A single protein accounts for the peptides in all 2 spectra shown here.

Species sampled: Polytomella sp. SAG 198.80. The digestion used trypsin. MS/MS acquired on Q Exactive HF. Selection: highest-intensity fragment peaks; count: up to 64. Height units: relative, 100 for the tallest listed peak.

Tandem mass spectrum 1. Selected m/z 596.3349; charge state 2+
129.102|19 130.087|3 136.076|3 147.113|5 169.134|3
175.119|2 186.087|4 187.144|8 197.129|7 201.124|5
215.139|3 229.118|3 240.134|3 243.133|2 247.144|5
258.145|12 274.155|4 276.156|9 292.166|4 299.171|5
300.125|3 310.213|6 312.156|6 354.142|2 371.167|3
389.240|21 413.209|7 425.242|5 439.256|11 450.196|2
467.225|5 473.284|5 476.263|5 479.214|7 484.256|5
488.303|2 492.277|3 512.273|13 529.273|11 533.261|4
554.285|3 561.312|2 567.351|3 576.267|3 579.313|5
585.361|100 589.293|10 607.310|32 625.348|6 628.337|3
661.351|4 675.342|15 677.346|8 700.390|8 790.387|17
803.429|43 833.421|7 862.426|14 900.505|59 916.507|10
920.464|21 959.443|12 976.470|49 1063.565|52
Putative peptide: KYSLDPVIEK
Conf.: 0.99
Ions assigned:
129.102|19 [y1-H2O] 130.087|3 [y1-NH3] 136.076|3 [imm(Y)] 147.113|5 [y1] 169.134|3 [PV-CO internal]
175.119|2 [unknown] 186.087|4 [unknown] 187.144|8 [unknown] 197.129|7 [PV internal] 201.124|5 [SL internal]
215.139|3 [IE-CO internal] 229.118|3 [LD internal] 240.134|3 [unknown] 243.133|2 [IE internal] 247.144|5 [unknown]
258.145|12 [y2-H2O] 274.155|4 [b2-H2O] 276.156|9 [y2] 292.166|4 [b2] 299.171|5 [unknown]
300.125|3 [unknown] 310.213|6 [PVI internal] 312.156|6 [DPV internal] 354.142|2 [unknown] 371.167|3 [unknown]
389.240|21 [y3] 413.209|7 [unknown] 425.242|5 [LDPV internal] 439.256|11 [PVIE internal] 450.196|2 [unknown]
467.225|5 [unknown] 473.284|5 [unknown] 476.263|5 [unknown] 479.214|7 [YSLD internal] 484.256|5 [unknown]
488.303|2 [y4] 492.277|3 [b4] 512.273|13 [unknown] 529.273|11 [unknown] 533.261|4 [unknown]
554.285|3 [unknown] 561.312|2 [unknown] 567.351|3 [y5-H2O] 576.267|3 [unknown] 579.313|5 [a5]
585.361|100 [y5] 589.293|10 [b5-H2O] 607.310|32 [b5] 625.348|6 [unknown] 628.337|3 [unknown]
661.351|4 [unknown] 675.342|15 [unknown] 677.346|8 [unknown] 700.390|8 [y6] 790.387|17 [unknown]
803.429|43 [b7] 833.421|7 [unknown] 862.426|14 [unknown] 900.505|59 [y8] 916.507|10 [b8]
920.464|21 [unknown] 959.443|12 [unknown] 976.470|49 [unknown] 1063.565|52 [y9]

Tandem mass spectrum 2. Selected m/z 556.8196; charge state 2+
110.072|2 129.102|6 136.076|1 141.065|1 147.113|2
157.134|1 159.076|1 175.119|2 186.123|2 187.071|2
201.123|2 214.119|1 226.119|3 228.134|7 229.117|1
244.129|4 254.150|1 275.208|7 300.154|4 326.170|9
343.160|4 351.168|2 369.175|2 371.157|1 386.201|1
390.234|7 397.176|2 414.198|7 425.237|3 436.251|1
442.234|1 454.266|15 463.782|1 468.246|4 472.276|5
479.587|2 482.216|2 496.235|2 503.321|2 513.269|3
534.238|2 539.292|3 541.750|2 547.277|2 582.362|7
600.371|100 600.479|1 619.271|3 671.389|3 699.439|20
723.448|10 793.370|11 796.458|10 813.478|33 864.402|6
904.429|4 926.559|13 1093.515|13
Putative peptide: ADLNVPLDKK
Conf.: 0.99
Ions assigned:
110.072|2 [unknown] 129.102|6 [y1-H2O] 136.076|1 [unknown] 141.065|1 [unknown] 147.113|2 [y1]
157.134|1 [unknown] 159.076|1 [a2] 175.119|2 [unknown] 186.123|2 [NV-CO internal] 187.071|2 [b2]
201.123|2 [DL-CO internal] 214.119|1 [NV internal] 226.119|3 [unknown] 228.134|7 [LN internal] 229.117|1 [DL internal]
244.129|4 [DK internal] 254.150|1 [unknown] 275.208|7 [y2] 300.154|4 [b3] 326.170|9 [PLD internal]
343.160|4 [DLN internal] 351.168|2 [unknown] 369.175|2 [unknown] 371.157|1 [unknown] 386.201|1 [a4]
390.234|7 [y3] 397.176|2 [b4-NH3] 414.198|7 [b4] 425.237|3 [VPLD internal] 436.251|1 [unknown]
442.234|1 [unknown] 454.266|15 [PLDK internal] 463.782|1 [y8++] 468.246|4 [unknown] 472.276|5 [unknown]
479.587|2 [unknown] 482.216|2 [unknown] 496.235|2 [b5-NH3] 503.321|2 [y4] 513.269|3 [b5]
534.238|2 [unknown] 539.292|3 [unknown] 541.750|2 [unknown] 547.277|2 [unknown] 582.362|7 [y5-H2O]
600.371|100 [y5] 600.479|1 [unknown] 619.271|3 [unknown] 671.389|3 [unknown] 699.439|20 [y6]
723.448|10 [unknown] 793.370|11 [unknown] 796.458|10 [y7-NH3] 813.478|33 [y7] 864.402|6 [unknown]
904.429|4 [unknown] 926.559|13 [y8] 1093.515|13 [unknown]

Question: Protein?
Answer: Phosphoglycerate kinase (A6XGS2, Polytomella parva).

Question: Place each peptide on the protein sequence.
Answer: ADLNVPLDKK (58-67), KYSLDPVIEK (110-119).

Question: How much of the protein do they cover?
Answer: 20 out of 259 residues (8%).